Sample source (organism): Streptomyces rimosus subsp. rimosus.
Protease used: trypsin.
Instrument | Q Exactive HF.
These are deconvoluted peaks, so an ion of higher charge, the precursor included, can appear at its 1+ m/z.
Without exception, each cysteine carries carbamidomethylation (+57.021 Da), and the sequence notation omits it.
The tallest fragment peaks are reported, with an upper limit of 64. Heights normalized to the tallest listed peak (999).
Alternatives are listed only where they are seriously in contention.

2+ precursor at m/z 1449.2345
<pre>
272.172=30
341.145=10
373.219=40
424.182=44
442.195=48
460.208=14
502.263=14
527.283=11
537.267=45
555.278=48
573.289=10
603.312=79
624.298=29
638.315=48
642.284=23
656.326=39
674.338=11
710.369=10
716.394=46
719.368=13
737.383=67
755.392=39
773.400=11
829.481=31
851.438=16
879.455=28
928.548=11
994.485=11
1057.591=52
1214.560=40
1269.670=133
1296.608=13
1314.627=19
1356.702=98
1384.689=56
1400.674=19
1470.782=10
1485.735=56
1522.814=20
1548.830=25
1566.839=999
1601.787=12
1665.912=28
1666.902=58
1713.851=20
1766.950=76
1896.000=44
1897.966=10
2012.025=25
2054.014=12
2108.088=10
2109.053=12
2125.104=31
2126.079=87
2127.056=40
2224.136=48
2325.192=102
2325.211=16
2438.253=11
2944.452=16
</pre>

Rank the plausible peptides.
EGTATITVNDETVPLSPDEVIITETPR
Assignment confidence: confident, 99%

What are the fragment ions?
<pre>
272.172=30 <y2>
341.145=10 <b4-H2O>
373.219=40 <y3>
424.182=44 <?>
442.195=48 <b5-H2O>
460.208=14 <b5>
502.263=14 <y4>
527.283=11 <?>
537.267=45 <?>
555.278=48 <b6-H2O>
573.289=10 <b6>
603.312=79 <y5>
624.298=29 <?>
638.315=48 <?>
642.284=23 <?>
656.326=39 <b7-H2O>
674.338=11 <b7>
710.369=10 <?>
716.394=46 <y6>
719.368=13 <?>
737.383=67 <?>
755.392=39 <b8-H2O>
773.400=11 <b8>
829.481=31 <y7>
851.438=16 <?>
879.455=28 <?>
928.548=11 <y8>
994.485=11 <?>
1057.591=52 <y9>
1214.560=40 <b12-H2O>
1269.670=133 <y11>
1296.608=13 <?>
1314.627=19 <?>
1356.702=98 <y12>
1384.689=56 <?>
1400.674=19 <?>
1470.782=10 <?>
1485.735=56 <?>
1522.814=20 <?>
1548.830=25 <y14-H2O>
1566.839=999 <y14>
1601.787=12 <?>
1665.912=28 <y15>
1666.902=58 <?>
1713.851=20 <?>
1766.950=76 <y16>
1896.000=44 <y17>
1897.966=10 <?>
2012.025=25 <?>
2054.014=12 <?>
2108.088=10 <?>
2109.053=12 <?>
2125.104=31 <?>
2126.079=87 <?>
2127.056=40 <?>
2224.136=48 <y20>
2325.192=102 <y21>
2325.211=16 <?>
2438.253=11 <y22>
2944.452=16 <?>
</pre>

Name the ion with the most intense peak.
It is y14 at m/z 1566.839: the last 14 residues (PLSPDEVIITETPR), charge 1+.

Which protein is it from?
Isoleucine--tRNA ligase (ileS, A0ABY3Z8U7), residues 909 to 935.